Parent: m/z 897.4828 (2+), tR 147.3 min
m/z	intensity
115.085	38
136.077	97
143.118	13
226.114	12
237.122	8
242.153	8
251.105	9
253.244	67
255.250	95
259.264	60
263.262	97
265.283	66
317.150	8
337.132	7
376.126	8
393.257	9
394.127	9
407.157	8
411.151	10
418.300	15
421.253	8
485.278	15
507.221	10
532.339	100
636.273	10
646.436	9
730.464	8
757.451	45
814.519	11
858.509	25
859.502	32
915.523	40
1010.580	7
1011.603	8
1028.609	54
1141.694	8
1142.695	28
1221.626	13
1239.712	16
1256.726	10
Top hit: (+304.21)-LNPQTGLIDYDQL - 99%
Elemental formula: C74[13C]7H129N17[15N]2O26 | Calculated monoisotopic mass: 1792.9532 Da | Precursor mass error: -1.2 ppm | Explained intensity: 40% | Bonds covered: 8 of 12 | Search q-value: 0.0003 | Measured neutral mass: 1792.951 Da | Termini: one end was not made by the enzyme
Fragment ions:
b1: 418.300
b2: 532.339
b4: 757.451
b5: 858.509
b6: 915.523
b7: 1028.609
b8: 1141.694
b9: 1256.726
y2-H2O: 242.153
b7-H2O: 1010.580
b9-NH3: 1239.712
internal DYD: 394.127
internal YDQ: 407.157
immonium Y: 136.077

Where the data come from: The sample originates from Cricetulus griseus. Recorded for this sample: run type: fraction series; strain: CHO-K1 GS; material: cells; extract: tryptic peptides, high pH reversed-phase fraction; fraction: fraction 2. The digestion used trypsin. Data acquired on timsTOF Pro.